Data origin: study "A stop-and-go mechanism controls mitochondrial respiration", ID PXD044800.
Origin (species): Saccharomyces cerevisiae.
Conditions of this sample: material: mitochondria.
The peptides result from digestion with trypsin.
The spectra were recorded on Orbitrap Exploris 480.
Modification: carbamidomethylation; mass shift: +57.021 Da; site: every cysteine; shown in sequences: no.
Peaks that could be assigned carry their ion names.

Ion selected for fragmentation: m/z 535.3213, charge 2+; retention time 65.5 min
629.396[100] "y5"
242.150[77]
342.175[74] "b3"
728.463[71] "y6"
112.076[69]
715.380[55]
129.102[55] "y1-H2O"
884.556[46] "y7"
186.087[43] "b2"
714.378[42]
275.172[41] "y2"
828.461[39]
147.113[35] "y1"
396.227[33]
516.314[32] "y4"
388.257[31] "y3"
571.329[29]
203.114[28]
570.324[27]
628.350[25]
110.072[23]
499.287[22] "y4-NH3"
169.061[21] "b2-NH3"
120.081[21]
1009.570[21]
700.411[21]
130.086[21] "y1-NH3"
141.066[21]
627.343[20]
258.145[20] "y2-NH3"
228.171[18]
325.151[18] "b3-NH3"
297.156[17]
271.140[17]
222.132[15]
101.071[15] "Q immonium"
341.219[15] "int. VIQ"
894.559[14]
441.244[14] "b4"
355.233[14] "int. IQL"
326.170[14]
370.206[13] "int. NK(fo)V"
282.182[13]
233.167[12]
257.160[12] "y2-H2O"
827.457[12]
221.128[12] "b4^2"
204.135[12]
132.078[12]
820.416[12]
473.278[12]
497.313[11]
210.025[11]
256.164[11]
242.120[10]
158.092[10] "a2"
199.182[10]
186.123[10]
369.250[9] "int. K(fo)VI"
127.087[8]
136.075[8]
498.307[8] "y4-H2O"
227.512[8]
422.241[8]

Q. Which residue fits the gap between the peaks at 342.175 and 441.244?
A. Gap of 99.069 observed, consistent with residue mass 99.068 for valine (V).

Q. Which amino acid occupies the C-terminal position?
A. Lysine [K].

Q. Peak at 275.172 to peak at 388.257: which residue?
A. The gap amounts to 113.085; the matching residue is leucine or isoleucine (L/I) at residue mass 113.084.

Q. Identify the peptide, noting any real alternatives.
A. ANK(fo)VIQLQK (prob. 0.90)